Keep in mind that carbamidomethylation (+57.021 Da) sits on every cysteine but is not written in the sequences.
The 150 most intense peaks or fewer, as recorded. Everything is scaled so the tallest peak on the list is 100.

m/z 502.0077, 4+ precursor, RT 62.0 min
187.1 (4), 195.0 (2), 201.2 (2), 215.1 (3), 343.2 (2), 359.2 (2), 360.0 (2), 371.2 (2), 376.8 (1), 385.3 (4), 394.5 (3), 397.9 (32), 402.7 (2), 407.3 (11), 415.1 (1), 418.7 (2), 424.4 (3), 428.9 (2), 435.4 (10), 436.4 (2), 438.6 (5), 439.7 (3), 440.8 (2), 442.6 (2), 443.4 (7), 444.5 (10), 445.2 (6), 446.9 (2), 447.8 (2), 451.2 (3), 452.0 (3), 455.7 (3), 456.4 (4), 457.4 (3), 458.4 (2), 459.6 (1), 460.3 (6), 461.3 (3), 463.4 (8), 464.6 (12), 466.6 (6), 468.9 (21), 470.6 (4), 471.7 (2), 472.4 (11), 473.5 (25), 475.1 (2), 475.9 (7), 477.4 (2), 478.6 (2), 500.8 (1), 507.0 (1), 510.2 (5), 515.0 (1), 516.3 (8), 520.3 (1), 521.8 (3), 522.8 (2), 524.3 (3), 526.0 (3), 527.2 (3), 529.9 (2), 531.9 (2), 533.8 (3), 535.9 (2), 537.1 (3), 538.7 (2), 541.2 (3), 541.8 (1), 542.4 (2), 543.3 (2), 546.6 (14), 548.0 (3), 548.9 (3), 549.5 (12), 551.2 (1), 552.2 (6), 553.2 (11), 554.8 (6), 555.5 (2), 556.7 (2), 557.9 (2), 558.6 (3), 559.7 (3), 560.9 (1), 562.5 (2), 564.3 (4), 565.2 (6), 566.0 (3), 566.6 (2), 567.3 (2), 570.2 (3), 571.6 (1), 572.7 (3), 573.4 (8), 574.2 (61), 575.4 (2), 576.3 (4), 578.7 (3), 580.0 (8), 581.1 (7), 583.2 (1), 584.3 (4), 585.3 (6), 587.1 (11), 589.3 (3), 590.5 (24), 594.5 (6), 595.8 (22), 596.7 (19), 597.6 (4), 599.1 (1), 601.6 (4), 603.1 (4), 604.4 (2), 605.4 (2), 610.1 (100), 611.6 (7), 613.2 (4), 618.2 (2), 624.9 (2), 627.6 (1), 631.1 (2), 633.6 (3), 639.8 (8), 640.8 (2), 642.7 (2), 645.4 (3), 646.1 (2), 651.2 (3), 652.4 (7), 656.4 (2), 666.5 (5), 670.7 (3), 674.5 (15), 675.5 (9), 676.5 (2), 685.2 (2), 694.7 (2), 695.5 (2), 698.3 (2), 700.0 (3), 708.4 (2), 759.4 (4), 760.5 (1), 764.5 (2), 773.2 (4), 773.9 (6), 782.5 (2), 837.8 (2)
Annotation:
* 460.3 = y_4
* 573.4 = y_5 +L
* 674.5 = y_6 +T
* 385.3 = b_3 +DRL
* 610.1 = b_9(2+)
* 675.5 = y_6 M+1
Putative peptide: DRLYCGRCHLTLKLEA (confidence 99%)
Precursor error: -0.8 ppm
Intensity explained: 17%
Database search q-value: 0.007
Protein's organism: Schizosaccharomyces pombe

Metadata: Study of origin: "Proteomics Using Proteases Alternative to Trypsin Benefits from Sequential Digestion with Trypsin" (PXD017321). The biological material was derived from Schizosaccharomyces pombe OY26. The fragmentation method was CID, and the measurements were made on LTQ Orbitrap Elite. The fragment scans are low resolution (about ±0.5 m/z).